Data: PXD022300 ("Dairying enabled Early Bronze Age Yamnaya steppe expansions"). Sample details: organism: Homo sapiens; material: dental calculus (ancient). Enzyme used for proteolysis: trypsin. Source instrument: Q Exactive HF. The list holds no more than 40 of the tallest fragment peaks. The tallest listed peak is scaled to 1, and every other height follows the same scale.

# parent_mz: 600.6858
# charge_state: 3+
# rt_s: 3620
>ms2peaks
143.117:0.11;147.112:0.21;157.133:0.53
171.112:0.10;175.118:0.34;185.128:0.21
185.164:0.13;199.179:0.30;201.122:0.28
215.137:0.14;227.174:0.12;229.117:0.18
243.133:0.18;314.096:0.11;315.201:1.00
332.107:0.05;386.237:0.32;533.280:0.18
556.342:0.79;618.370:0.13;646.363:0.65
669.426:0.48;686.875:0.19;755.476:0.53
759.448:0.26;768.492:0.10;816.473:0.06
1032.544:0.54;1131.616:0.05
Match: RYGVGILGSEVIGLAPAK 0.99
Modified residues: none
Chemical formula: C82H138N22O23
Monoisotopic mass: 1799.0305 Da
Bond coverage: 10 of 17
Measured neutral mass: 1799.036 Da
Order not shown by the fragments: R1-G5, S9-E10, G13-L14, P16-A17
Fragment matches: y(1) (147.112), y(3) (315.201), y(4) (386.237), y(6) (556.342), y(7) (669.426), y(8) (768.492), b(5) (533.280), b(6) (646.363), b(7) (759.448), b(8) (816.473), b(10) (1032.544), b(11) (1131.616), y(2)-NH3 (201.122), a(6) (618.370), internal-GI-CO (143.117), internal-LA-CO (157.133), internal-GI (171.112), internal-LA (185.128), internal-IL-CO (199.179), internal-IL (227.174), internal-EV (229.117)